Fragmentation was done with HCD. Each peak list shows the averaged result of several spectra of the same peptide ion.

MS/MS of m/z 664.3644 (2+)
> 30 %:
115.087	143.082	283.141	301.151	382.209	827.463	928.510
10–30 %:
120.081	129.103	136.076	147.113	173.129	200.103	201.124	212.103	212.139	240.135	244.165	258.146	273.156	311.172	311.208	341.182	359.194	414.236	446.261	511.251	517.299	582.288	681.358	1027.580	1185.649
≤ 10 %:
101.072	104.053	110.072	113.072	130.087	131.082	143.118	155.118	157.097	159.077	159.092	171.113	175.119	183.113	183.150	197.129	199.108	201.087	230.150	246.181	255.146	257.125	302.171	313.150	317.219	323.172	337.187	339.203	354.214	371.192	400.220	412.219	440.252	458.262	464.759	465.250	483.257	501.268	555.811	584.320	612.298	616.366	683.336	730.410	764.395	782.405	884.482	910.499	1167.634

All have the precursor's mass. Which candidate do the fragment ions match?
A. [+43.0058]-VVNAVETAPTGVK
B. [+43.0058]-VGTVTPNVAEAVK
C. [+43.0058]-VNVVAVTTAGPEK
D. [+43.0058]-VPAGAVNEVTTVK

Choice B, [+43.0058]-VGTVTPNVAEAVK.

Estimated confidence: firm
Marked peaks: 147.113 -> y1, 246.181 -> y2, 317.219 -> y3, 446.261 -> y4, 517.299 -> y5, 616.366 -> y6, 730.410 -> y7, 827.463 -> y8, 414.236 -> y8^2, 928.510 -> y9, 464.759 -> y9^2, 1027.580 -> y10, 1185.649 -> y12, 143.082 -> b1, 200.103 -> b2, 301.151 -> b3, 400.220 -> b4, 501.268 -> b5, 129.103 -> y1-H2O, 130.087 -> y1-NH3, 910.499 -> y9-H2O, 555.811 -> y11-H2O^2, 1167.634 -> y12-H2O, 584.320 -> y12-H2O^2, 283.141 -> b3-H2O, 382.209 -> b4-H2O, 483.257 -> b5-H2O, 115.087 -> a1, 273.156 -> a3, 131.082 -> int GT-CO, 143.118 -> int VA-CO, 159.077 -> int GT, 171.113 -> int VA, 173.129 -> int TV-CO, 183.113 -> int TV-H2O, 199.108 -> int TP, 201.087 -> int AE, 201.124 -> int TV, 212.103 -> int PN, 240.135 -> int GTV-H2O, 258.146 -> int GTV, 302.171 -> int TVT, 311.172 -> int PNV, 313.150 -> int TPN, 359.194 -> int GTVT, 371.192 -> int VAEA, 412.219 -> int VTPN, 511.251 -> int PNVAE, 582.288 -> int PNVAEA